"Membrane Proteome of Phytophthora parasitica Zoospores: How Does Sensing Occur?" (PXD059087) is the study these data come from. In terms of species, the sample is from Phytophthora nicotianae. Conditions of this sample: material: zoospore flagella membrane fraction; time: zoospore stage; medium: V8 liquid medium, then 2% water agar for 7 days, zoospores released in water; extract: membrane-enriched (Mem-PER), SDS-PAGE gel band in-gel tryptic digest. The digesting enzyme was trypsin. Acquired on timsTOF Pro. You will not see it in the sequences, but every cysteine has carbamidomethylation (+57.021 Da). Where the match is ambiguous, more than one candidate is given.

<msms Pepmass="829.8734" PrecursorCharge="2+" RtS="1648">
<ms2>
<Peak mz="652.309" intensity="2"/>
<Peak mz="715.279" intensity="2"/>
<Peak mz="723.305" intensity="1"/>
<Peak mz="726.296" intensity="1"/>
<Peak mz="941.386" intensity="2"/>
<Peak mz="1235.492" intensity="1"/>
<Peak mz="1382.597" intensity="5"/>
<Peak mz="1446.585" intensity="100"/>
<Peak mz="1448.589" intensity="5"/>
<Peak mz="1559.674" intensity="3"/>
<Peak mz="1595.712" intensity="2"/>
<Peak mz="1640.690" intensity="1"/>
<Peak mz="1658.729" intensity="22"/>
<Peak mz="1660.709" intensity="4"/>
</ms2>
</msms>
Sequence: VIPNFM(+15.99)CQ(+0.98)GGDFTR [probable]
PTMs: oxidation on M6 and deamidation on Q8; Precursor error: +5.7 ppm; Share of listed intensity explained: 76%; Bond coverage: 5 of 13; Neutral mass: 1657.732 Da; Residues the ladder does not order: P3-N4, F5-M6, C7-Q8, G9-R14
Peak labels:
m/z 1446.585: y12
m/z 1382.597: y12-CH4SO
m/z 1559.674: y13
m/z 652.309: y6
m/z 941.386: y8
m/z 715.279: y12-NH3++
m/z 1235.492: y10